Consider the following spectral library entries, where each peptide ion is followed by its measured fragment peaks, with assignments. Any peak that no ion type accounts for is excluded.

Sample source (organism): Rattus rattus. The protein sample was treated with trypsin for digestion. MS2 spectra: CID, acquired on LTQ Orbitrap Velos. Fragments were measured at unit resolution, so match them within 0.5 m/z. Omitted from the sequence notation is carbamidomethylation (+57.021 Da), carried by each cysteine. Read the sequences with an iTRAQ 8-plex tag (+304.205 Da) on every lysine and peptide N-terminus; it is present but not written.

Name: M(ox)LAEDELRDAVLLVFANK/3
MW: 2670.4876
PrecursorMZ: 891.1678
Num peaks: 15
451.37 18 y1
565.33 44 y2 or b2
636.48 42 y3 or b3
697.56 18 b9(2+) or y10(2+)
782.71 64 b11(2+)
783.54 100 y4
784.63 28 y4 M+1
831.93 20 y12(2+)
839.26 61 b12(2+)
895.77 48 b13(2+)
945.37 87 b14(2+)
995.74 16 y6
1018.96 35 y15(2+) or b15(2+)
1054.38 32 y16(2+) or b16(2+)
1110.92 32 y17(2+)
Confidence: near certain

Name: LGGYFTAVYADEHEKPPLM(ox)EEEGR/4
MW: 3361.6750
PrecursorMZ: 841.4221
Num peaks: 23
418.43 27 b1
532.36 20 b3
537.53 19 y9(2+)
695.47 60 b4
753.64 31 y10(2+)
764.44 68 b15(3+)
886.73 26 y12(2+)
925.60 31 b6-H2O
929.76 32 b14(2+)
943.61 23 b6
951.31 24 y13(2+)
976.46 25 y8
1014.62 64 b7
1015.59 33 b7 M+1
1044.00 33 y15(2+)
1073.48 100 y9
1074.62 59 y9 M+1
1113.70 44 b8
1114.71 22 b8 M+1
1125.79 80 y16(2+)
1145.86 34 b15(2+)
1175.25 20 y17(2+)
1462.73 28 b11
Confidence: near certain

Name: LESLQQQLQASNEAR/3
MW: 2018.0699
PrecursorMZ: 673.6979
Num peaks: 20
418.39 22 b1
489.27 22 y4
547.31 28 b2
566.19 35 b7(2+)
576.32 58 y5
577.34 16 y5 M+1
623.04 87 b8(2+)
647.36 62 y6
648.36 24 y6 M+1
687.13 23 b9(2+)
722.74 100 b10(2+)
747.51 22 b4
775.43 68 y7
776.40 30 y7 M+1
875.60 38 b5
876.65 19 b5 M+1
887.86 33 b13(2+)
888.61 24 y8
923.30 21 b14(2+)
1016.65 15 y9
Confidence: near certain